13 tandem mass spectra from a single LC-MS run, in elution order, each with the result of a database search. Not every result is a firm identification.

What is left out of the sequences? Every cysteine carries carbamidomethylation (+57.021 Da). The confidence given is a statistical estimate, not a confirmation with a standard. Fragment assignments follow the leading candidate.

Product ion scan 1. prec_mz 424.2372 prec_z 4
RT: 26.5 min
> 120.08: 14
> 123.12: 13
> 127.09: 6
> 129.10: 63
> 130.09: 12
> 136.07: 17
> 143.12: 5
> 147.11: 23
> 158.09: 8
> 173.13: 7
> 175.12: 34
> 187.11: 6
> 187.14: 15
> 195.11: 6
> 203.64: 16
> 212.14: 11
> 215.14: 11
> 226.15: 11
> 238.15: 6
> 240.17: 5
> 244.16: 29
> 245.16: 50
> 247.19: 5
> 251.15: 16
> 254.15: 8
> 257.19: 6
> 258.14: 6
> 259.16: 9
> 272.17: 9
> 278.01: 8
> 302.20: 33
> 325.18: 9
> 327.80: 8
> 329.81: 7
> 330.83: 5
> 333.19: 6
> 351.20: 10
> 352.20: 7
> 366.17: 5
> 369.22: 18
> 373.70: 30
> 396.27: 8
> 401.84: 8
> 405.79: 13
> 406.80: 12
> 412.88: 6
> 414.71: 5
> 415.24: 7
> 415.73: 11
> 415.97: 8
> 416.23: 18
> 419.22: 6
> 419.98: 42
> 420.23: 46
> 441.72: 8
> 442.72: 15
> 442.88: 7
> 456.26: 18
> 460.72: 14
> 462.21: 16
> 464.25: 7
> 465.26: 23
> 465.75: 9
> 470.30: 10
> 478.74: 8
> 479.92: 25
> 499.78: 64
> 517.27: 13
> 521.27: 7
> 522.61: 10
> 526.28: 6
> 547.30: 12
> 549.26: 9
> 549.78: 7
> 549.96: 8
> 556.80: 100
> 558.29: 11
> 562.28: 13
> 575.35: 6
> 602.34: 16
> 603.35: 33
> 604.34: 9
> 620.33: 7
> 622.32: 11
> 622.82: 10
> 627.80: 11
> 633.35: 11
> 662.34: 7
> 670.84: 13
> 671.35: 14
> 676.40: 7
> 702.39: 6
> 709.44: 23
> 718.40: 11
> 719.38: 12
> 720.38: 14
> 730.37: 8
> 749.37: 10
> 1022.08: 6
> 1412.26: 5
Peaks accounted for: 556.80 [y(10)++]; 499.78 [y(9)++]; 129.10 [b(2)++]; 420.23 [parent-NH3++++ iso1]; 419.98 [parent-NH3++++]; 175.12 [y(1)]; 479.92 [y(13)+++]; 456.26 [y(8)++]; 369.22 [y(3)]; 671.35 [y(12)++ iso1]; 670.84 [y(12)++]; 719.38 [y(13)++]; 226.15 [b(4)++]; 622.32 [y(11)++]; 522.61 [y(14)+++]; 272.17 [y(2)]; 325.18 [int. GGLP]; 158.09 [y(1)-NH3]; 662.34 [y(12)-NH3++]; 352.20 [y(3)-NH3]; 240.17 [b(2)-NH3]
Interpretation: KKPPMNSMR[+28.0313]GGLPPR
How sure: moderate

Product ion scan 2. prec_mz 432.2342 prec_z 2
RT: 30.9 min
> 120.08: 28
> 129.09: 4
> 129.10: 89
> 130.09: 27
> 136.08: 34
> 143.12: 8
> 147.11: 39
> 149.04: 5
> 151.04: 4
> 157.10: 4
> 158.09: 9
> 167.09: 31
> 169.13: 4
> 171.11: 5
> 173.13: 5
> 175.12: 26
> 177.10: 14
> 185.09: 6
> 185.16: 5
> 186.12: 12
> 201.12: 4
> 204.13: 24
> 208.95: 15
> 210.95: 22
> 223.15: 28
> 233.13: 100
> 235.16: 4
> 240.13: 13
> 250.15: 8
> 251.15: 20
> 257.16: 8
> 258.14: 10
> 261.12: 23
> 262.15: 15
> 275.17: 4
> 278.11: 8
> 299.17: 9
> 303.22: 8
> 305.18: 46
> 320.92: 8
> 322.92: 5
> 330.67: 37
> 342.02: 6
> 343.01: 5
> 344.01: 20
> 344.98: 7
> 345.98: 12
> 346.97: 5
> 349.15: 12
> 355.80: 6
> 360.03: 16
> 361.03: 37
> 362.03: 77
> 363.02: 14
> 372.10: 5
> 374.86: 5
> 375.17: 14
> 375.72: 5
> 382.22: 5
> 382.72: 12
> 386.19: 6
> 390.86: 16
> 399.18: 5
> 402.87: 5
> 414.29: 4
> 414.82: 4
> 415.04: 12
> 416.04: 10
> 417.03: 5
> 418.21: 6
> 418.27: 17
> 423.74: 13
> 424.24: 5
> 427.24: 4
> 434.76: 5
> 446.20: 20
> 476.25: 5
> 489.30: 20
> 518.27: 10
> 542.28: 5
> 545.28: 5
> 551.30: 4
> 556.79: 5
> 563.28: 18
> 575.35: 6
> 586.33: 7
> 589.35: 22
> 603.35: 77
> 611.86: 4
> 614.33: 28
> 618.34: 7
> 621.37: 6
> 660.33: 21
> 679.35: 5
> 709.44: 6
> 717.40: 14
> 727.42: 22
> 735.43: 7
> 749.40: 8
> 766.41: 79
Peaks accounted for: 233.13 [a(2)]; 129.10 [y(1)-H2O]; 766.41 [y(7)]; 603.35 [y(6)]; 305.18 [y(3)]; 147.11 [y(1)]; 136.08 [imm(Y)]; 130.09 [y(1)-NH3]; 204.13 [y(2)]; 261.12 [b(2)]; 660.33 [b(6)]; 489.30 [y(5)]; 446.20 [b(4)]; 418.27 [y(4)]; 375.17 [b(3)]; 186.12 [y(2)-H2O]; 349.15 [int. YNA]; 299.17 [int. NAL]; 418.21 [a(4)]; 201.12 [y(4)-NH3++]
Interpretation: PYNALTGK
How sure: very high

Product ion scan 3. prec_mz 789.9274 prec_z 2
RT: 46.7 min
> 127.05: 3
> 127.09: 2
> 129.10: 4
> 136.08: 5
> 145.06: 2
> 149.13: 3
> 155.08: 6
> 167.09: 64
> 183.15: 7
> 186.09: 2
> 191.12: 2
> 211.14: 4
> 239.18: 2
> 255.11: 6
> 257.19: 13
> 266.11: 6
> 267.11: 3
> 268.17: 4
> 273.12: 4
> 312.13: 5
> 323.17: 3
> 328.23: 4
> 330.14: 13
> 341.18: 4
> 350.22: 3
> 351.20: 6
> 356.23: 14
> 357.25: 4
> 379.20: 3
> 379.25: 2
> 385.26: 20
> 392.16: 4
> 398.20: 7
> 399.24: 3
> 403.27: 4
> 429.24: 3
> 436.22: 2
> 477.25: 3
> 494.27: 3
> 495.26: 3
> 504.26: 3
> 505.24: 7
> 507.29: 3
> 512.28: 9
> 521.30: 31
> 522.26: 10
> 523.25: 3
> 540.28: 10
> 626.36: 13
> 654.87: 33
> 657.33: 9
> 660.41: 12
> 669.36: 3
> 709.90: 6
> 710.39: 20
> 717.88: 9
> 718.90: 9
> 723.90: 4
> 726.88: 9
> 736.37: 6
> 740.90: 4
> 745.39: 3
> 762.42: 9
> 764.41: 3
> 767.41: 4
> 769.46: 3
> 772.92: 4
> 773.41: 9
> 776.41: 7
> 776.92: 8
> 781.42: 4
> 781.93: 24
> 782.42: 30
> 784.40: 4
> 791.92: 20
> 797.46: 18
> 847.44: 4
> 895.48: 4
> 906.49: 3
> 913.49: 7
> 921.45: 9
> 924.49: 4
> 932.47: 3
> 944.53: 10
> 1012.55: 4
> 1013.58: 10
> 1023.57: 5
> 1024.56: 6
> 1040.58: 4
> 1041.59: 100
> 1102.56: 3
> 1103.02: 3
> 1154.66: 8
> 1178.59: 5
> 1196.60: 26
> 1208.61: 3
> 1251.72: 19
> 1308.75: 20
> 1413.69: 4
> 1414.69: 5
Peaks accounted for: 330.14 [b(4)]; 540.28 [b(6)]; 522.26 [b(6)-H2O]; 512.28 [a(6)]; 921.45 [b(9)]; 255.11 [b(3)-H2O]; 1178.59 [b(11)]; 312.13 [b(4)-H2O]; 781.42 [parent-NH3++]; 784.40 [b(8)]; 273.12 [b(3)]; 127.05 [b(2)-H2O]; 523.25 [b(6)-NH3]; 145.06 [b(2)]
Interpretation: GSQGPLPFHEKVLLG
How sure: low

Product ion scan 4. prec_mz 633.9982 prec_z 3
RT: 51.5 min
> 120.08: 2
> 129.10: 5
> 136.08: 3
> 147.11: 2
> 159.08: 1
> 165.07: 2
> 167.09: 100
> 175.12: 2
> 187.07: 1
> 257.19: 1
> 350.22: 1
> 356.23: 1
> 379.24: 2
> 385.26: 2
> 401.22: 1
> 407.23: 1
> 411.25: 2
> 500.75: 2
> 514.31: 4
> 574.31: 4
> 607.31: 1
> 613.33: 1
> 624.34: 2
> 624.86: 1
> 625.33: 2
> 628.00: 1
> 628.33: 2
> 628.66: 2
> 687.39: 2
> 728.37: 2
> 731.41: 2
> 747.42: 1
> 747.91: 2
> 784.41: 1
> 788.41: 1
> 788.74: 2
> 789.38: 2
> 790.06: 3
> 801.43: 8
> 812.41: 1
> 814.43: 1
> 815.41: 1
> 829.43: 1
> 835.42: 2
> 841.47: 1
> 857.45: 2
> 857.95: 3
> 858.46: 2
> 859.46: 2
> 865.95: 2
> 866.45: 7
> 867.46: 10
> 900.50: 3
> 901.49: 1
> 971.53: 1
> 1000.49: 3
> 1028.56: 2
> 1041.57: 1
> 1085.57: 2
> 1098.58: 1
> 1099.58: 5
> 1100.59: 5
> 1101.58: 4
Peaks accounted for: 857.95 [y(15)++ iso1]; 900.50 [y(7)]; 175.12 [y(1)]; 857.45 [y(15)++]; 1028.56 [y(8)]; 356.23 [y(3)-NH3]
Interpretation: WAILDGTDQMWLPVVR
How sure: low

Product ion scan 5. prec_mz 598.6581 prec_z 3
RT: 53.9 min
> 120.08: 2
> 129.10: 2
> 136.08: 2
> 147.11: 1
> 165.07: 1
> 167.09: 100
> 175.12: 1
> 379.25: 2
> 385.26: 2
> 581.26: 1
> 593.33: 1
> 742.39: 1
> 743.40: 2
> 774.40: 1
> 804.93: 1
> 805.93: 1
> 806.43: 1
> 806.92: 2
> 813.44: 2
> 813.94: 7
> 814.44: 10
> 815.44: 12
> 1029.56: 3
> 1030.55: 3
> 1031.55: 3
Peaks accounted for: 814.44 [b(19)-H2O++]; 129.10 [y(1)-H2O]; 120.08 [b(3)-H2O++]; 147.11 [y(1)]
Interpretation: KGAAPTPPGKTGPSAAQAGK with an M+2 precursor
How sure: very low
Other candidates: KGAAPTPPGKTGPSAAQ[+0.9840]AGK with an M+1 precursor [very low]
Either deamidation, or the instrument picked a heavier isotope.

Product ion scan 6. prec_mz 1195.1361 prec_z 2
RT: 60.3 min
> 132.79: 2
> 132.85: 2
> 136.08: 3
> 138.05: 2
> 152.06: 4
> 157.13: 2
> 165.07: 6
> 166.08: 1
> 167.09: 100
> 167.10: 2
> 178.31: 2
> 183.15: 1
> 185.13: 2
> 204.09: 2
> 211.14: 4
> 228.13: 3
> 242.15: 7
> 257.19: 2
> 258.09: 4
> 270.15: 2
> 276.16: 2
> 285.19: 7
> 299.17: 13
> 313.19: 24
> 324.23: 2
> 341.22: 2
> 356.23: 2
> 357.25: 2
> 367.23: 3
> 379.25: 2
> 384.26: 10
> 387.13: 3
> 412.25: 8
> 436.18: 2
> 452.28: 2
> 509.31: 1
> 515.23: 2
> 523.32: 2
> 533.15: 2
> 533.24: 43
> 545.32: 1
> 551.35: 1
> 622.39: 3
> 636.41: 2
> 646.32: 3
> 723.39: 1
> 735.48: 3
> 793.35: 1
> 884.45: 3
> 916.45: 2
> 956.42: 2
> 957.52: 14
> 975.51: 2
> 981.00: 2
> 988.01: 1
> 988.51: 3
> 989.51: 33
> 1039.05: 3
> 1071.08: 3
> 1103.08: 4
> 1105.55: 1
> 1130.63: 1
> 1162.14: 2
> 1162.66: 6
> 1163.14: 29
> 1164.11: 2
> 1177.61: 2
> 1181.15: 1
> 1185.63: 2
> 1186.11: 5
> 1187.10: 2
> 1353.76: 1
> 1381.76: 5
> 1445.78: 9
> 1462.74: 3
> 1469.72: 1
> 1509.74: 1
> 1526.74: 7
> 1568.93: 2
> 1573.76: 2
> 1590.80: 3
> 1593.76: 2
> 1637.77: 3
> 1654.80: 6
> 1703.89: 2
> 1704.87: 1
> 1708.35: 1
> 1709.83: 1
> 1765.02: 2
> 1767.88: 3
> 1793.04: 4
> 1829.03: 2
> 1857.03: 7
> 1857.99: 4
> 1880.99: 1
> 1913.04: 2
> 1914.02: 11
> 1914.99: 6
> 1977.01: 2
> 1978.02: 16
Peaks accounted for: 989.51 [y(17)++]; 313.19 [b(4)]; 1978.02 [y(17)]; 412.25 [b(5)]; 1526.74 [y(13)]; 242.15 [b(3)]; 1654.80 [y(14)]; 1103.08 [y(20)++]; 1039.05 [y(18)++]; 387.13 [int. PCE]; 1637.77 [y(14)-NH3]; 1767.88 [y(15)]; 228.13 [int. GAV]; 735.48 [b(8)]; 622.39 [b(7)]; 136.08 [imm(Y)]; 884.45 [y(15)++]; 185.13 [b(2)]; 981.00 [y(17)-NH3++]; 157.13 [a(2)]; 1177.61 [y(10)]; 515.23 [int. PCEK]; 916.45 [y(8)-NH3]; 1469.72 [y(12)]; 509.31 [b(6)]; 1880.99 [y(16)]
Interpretation: AIGAVPLIQGEYMIPCEKVSTL
How sure: high

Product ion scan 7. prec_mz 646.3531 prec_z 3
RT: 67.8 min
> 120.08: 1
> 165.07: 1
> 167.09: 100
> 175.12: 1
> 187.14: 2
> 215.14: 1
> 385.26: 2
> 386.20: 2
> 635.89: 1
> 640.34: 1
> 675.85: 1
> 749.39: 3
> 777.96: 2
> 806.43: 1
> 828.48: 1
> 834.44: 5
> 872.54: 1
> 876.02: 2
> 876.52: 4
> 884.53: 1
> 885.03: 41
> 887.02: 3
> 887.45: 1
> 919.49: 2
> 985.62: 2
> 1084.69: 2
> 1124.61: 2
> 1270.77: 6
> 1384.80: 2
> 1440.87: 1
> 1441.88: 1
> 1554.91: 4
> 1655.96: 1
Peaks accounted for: 834.44 [y(16)++]; 749.39 [y(14)++]; 919.49 [y(18)++]; 175.12 [y(1)]; 887.45 [y(8)]; 675.85 [y(13)++]; 120.08 [imm(F)]; 640.34 [y(12)++]
Interpretation: VGIGLFALAHAAFSAAQHR
How sure: high

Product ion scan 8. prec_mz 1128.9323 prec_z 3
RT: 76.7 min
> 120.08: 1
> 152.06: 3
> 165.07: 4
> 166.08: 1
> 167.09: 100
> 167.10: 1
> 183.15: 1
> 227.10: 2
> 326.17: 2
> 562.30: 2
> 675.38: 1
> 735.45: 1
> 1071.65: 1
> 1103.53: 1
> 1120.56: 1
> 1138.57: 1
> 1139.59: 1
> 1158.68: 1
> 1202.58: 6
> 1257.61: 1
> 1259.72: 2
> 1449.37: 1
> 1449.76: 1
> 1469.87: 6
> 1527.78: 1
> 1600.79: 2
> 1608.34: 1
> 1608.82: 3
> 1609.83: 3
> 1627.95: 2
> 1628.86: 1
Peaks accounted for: 1202.58 [b(10)]; 1469.87 [y(13)]; 562.30 [y(4)]; 1259.72 [y(11)]; 1627.95 [y(15)]; 1158.68 [y(10)]; 120.08 [imm(F)]; 675.38 [y(5)]; 1103.53 [b(9)]; 1449.76 [y(25)++]; 735.45 [y(13)++]; 1071.65 [y(9)]
Interpretation: LGM[+15.9949]APFHFWVPEVTQGTPLTSGLLLLTWQK with an M+1 precursor
How sure: high

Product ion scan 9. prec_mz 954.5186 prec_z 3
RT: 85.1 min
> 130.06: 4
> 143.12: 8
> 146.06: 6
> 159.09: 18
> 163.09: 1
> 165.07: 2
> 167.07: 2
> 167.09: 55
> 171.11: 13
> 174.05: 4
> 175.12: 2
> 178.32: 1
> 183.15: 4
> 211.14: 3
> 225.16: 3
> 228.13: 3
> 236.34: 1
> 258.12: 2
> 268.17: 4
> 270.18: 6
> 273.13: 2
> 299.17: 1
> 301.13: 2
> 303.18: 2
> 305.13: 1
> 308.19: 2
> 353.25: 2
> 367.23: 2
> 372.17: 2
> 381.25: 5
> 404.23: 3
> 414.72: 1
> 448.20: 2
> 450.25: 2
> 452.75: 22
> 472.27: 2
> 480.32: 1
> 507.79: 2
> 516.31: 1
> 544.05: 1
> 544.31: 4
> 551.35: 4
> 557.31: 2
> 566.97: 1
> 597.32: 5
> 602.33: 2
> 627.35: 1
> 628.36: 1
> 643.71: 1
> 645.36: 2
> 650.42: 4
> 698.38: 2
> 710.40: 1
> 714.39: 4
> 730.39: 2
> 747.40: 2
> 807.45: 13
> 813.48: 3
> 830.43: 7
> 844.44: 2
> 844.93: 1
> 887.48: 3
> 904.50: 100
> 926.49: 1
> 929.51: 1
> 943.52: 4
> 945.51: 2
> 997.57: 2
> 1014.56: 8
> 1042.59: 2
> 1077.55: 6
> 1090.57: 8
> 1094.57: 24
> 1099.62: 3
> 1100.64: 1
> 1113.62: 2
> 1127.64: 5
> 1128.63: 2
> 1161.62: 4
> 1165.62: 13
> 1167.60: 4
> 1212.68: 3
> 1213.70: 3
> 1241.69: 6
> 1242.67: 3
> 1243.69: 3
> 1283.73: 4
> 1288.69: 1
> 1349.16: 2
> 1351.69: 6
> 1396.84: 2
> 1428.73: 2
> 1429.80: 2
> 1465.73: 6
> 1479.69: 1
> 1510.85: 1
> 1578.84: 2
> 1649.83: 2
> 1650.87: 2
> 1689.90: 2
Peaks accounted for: 904.50 [y(8)]; 1094.57 [y(9)]; 452.75 [y(8)++]; 159.09 [imm(W)]; 1165.62 [y(10)]; 807.45 [y(7)]; 171.11 [b(2)]; 143.12 [a(2)]; 270.18 [b(3)]; 1351.69 [y(11)]; 1077.55 [y(9)-NH3]; 1465.73 [y(12)]; 597.32 [y(5)]; 381.25 [int. PLGL]; 650.42 [b(7)]; 268.17 [int. PLG]; 544.31 [int. PLGLY]; 1283.73 [b(13)]; 183.15 [int. PL-CO]; 887.48 [y(8)-NH3]; 1099.62 [b(11)]; 1212.68 [b(12)]; 211.14 [int. PL]; 813.48 [b(8)]; 228.13 [int. LN]; 404.23 [y(7)++]; 301.13 [int. NW]; 303.18 [y(3)]; 1578.84 [y(13)]; 450.25 [y(4)]; 175.12 [y(1)]; 1396.84 [b(14)]; 372.17 [int. NWA]; 645.36 [int. PLGLYT]; 273.13 [int. NW-CO]; 308.19 [int. PPI]; 367.23 [b(4)]; 258.12 [int. WA]; 448.20 [int. WAW[+3.9949]]; 602.33 [int. PPIFF]; 1649.83 [y(14)]; 710.40 [y(6)]; 1510.85 [b(15)]; 299.17 [int. GQL]; 480.32 [b(5)]
Interpretation: AVVPLGLYTGQLALNWAW[+3.9949]PPIFFGAR
How sure: high

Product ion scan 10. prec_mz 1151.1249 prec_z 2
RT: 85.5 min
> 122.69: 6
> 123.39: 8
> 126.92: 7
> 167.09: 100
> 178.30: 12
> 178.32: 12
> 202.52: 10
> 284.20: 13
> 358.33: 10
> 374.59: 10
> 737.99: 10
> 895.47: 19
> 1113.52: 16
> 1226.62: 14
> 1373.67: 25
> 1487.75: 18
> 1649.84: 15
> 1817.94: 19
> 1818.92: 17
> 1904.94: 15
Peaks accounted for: 1373.67 [y(10)]; 1817.94 [y(14)]; 895.47 [y(7)]; 1113.52 [y(8)]; 1904.94 [y(15)]; 1649.84 [y(12)]; 1226.62 [y(9)]; 284.20 [b(3)]
Interpretation: LGLISPAYLFLW[+31.9898]PEAFLYR
How sure: low

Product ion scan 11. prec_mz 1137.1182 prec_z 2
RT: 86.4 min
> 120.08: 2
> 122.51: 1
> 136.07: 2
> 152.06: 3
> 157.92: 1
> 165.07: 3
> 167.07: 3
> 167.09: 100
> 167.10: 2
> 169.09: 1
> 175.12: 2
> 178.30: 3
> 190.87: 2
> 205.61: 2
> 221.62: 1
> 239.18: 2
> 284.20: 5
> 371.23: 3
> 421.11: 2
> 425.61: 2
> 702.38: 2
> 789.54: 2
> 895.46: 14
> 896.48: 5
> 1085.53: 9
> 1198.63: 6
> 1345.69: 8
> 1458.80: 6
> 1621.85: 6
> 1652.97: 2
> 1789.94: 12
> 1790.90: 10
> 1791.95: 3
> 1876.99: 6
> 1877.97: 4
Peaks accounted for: 895.46 [y(7)]; 1789.94 [y(14)]; 1085.53 [y(8)]; 1345.69 [y(10)]; 1198.63 [y(9)]; 1621.85 [y(12)]; 1458.80 [y(11)]; 1876.99 [y(15)]; 284.20 [b(3)]; 371.23 [int. GLIS]; 136.07 [imm(Y)]; 120.08 [imm(F)]; 175.12 [y(1)]
Interpretation: LGLISPAYLFLW[+3.9949]PEAFLYR
How sure: high

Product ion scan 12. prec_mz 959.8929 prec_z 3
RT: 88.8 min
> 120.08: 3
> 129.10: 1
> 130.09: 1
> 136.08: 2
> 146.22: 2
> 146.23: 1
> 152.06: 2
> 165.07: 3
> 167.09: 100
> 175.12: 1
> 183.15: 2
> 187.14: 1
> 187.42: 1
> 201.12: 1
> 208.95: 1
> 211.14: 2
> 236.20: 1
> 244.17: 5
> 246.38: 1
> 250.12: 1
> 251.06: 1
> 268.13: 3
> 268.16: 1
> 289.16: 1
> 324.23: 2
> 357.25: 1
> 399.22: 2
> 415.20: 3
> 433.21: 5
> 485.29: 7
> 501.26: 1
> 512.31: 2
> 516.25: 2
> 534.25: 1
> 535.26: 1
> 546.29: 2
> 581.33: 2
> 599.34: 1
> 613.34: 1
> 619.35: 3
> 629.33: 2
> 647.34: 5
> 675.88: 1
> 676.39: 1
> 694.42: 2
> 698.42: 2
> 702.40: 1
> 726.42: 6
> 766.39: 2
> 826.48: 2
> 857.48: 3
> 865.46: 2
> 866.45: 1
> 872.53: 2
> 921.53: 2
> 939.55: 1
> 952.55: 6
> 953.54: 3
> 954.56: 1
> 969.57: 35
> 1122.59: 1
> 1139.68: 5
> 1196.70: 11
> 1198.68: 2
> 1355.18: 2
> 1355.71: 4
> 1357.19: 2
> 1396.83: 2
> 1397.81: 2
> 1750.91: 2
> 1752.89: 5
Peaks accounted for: 969.57 [y(9)]; 1196.70 [y(12)]; 485.29 [y(9)++]; 952.55 [b(8)-H2O]; 647.34 [b(5)]; 433.21 [b(3)]; 1139.68 [y(11)]; 244.17 [y(2)]; 857.48 [b(7)]; 415.20 [b(3)-H2O]; 619.35 [a(5)]; 120.08 [imm(F)]; 546.29 [b(4)]; 512.31 [int. PSTLL]; 399.22 [int. IPST]; 629.33 [b(5)-H2O]; 872.53 [y(8)]; 324.23 [int. PLI]; 1396.83 [y(14)]; 613.34 [int. PPLTGF]; 954.56 [y(19)++]; 357.25 [y(3)]; 187.14 [a(2)]; 599.34 [int. PSTLLS]; 129.10 [y(1)-H2O]; 268.16 [int. GLP]; 130.09 [y(1)-NH3]
Interpretation: LTW[+31.9898]LTPLIPSTLLSLGGLPPLTGFLPK
How sure: low

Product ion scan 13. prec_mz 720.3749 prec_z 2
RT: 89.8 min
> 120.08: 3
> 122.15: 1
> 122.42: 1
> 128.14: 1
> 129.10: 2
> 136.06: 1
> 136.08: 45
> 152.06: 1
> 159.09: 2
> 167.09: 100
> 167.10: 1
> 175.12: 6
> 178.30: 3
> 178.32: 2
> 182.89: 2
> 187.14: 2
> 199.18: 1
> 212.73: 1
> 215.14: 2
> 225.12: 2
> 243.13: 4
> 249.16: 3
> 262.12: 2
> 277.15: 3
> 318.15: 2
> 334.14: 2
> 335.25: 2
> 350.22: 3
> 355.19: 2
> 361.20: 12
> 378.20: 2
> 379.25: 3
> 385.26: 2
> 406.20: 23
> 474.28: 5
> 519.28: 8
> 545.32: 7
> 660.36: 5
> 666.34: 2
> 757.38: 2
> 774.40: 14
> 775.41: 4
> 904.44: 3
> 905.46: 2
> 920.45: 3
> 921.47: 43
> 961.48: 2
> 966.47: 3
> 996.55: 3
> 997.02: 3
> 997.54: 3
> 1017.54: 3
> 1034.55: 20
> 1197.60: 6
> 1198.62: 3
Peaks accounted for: 136.08 [imm(Y)]; 921.47 [y(6)]; 406.20 [b(3)]; 1034.55 [y(7)]; 774.40 [y(5)]; 361.20 [y(2)]; 519.28 [b(4)]; 175.12 [y(1)]; 660.36 [y(4)]; 474.28 [y(3)]; 243.13 [b(2)]; 966.47 [b(7)]; 1017.54 [y(7)-NH3]; 249.16 [int. LY-CO]; 120.08 [imm(F)]; 277.15 [int. LY]; 904.44 [y(6)-NH3]; 159.09 [imm(W)]; 215.14 [a(2)]; 225.12 [b(2)-H2O]; 666.34 [b(5)]; 378.20 [a(3)]; 757.38 [y(5)-NH3]; 262.12 [int. FN]
Interpretation: [+27.9949]-TLYLFNWIWR
How sure: high

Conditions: Material from Homo sapiens was analysed. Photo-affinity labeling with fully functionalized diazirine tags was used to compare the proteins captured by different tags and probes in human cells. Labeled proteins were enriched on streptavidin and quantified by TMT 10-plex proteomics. For digestion, trypsin was used. Peptides were fragmented with HCD and the spectra were recorded on Orbitrap Fusion Lumos.